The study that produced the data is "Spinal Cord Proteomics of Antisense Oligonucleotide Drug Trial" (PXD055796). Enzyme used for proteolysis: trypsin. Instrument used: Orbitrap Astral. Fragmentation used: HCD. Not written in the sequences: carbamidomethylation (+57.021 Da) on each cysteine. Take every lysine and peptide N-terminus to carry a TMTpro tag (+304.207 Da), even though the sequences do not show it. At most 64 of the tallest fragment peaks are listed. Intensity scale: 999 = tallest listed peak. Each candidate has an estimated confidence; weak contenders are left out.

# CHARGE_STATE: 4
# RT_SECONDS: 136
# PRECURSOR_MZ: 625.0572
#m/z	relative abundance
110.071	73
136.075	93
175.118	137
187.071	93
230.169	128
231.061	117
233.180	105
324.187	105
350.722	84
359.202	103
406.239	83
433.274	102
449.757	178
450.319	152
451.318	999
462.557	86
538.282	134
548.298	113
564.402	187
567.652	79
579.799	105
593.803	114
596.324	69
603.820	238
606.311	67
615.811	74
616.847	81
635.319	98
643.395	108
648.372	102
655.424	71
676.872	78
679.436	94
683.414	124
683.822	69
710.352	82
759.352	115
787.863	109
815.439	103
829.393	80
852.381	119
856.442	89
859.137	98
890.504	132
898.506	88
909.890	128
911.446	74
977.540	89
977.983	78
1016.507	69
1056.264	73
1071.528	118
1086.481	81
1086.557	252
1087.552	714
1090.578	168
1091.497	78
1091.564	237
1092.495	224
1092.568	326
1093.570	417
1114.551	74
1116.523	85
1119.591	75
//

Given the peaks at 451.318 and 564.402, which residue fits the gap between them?
Between the peaks lies a gap of 113.084, matching leucine or isoleucine (L/I), for which the residue mass is 113.084.

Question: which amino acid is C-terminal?
Lysine, written K.

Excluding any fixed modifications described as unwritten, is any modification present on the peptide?
No modification to report.

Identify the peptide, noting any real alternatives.
QLHQSCQTDDGEDDLK - 0.99

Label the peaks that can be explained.
110.071 = H immonium; 406.239 = b4²⁺; 433.274 = b1; 449.757 = b5²⁺; 451.318 = y1; 564.402 = y2; 593.803 = b7²⁺; 635.319 = b8-H2O²⁺; 655.424 = a3; 679.436 = y3; 683.414 = b3; 759.352 = b10²⁺; 787.863 = b11²⁺; 852.381 = b12²⁺; 898.506 = b5; 909.890 = b13²⁺

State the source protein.
COP9 signalosome complex subunit 2 (COPS2, P61201), residues 174 to 189.

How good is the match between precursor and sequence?
The calculated value is m/z 625.0585, and the resulting error is -2.0 ppm.

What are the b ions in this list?
b1, b3, b4, b5, b7, b10, b11, b12 and b13.

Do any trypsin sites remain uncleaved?
None present.